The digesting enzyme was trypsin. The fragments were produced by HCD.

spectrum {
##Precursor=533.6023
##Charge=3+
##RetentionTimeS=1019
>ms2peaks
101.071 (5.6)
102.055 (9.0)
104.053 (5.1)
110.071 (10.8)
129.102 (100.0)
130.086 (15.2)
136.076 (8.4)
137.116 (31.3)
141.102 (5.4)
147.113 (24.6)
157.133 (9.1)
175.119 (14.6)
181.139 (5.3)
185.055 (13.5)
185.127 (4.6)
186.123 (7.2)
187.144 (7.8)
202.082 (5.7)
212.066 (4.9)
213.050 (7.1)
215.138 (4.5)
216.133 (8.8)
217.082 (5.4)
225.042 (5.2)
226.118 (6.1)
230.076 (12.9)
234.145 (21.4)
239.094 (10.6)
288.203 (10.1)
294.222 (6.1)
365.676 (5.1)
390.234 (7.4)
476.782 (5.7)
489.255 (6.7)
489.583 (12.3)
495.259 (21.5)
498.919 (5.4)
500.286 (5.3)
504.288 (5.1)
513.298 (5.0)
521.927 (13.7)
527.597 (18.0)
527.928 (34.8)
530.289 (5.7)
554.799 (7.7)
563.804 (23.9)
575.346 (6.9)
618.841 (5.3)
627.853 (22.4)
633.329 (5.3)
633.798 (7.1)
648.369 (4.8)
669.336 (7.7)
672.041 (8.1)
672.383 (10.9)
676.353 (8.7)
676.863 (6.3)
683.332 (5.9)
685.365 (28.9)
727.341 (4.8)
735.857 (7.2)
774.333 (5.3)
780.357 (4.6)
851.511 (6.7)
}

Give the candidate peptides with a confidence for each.
DNDKTRYMGKGVSK
Probability correct: 0.99

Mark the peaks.
y(1) 147.113, y(2) 234.145, y(4) 390.234, y(6) 575.346, y(10)++ 563.804, y(11)++ 627.853, y(12)++ 685.365, y(13)+++ 495.259, b(2) 230.076, b(6)++ 365.676, b(11)++ 633.798, b(12)++ 683.332, y(1)-H2O 129.102, y(1)-NH3 130.086, y(2)-H2O 216.133, y(10)-H2O++ 554.799, y(11)-H2O++ 618.841, y(12)-H2O++ 676.353, b(2)-H2O 212.066, b(2)-NH3 213.050, a(2) 202.082, p-H2O+++ 527.597, p-NH3+++ 527.928, internal-GK 186.123, immonium M 104.053, immonium Y 136.076